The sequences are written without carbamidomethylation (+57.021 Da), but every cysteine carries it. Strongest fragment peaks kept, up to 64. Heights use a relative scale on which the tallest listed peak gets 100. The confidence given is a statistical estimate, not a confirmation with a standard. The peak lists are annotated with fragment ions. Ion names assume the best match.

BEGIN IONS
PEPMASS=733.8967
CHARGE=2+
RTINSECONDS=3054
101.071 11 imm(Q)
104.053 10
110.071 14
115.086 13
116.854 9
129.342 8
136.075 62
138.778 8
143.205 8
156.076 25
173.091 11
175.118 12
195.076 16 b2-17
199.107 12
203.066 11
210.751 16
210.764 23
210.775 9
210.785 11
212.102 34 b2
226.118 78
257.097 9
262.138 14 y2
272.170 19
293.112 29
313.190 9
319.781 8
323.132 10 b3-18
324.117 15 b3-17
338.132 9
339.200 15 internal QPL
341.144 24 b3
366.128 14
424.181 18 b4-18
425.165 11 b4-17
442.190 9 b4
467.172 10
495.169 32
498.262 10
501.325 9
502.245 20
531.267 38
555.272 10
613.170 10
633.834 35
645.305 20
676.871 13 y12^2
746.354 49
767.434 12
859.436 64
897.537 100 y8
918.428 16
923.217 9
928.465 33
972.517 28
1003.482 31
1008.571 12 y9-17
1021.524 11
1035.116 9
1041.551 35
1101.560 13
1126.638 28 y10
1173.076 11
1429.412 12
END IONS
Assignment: NPETQPLAQLIDK, 99%
Modifications: none | Calculated mass: 1465.7777 Da | Precursor error: +0.8 ppm | Explained intensity: 26% | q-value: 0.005 | Protein match: Uncharacterized protein LOC116304415 (LOC116304415, A0A6P8IV47) | Observed mass: 1465.779 Da

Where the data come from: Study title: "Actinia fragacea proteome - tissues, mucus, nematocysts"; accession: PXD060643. Source species: Actinia fragacea. Sample conditions: extract: SDT buffer protein extract, trypsin digest. Proteins were digested with trypsin. Tandem mass spectra were obtained on Q Exactive HF.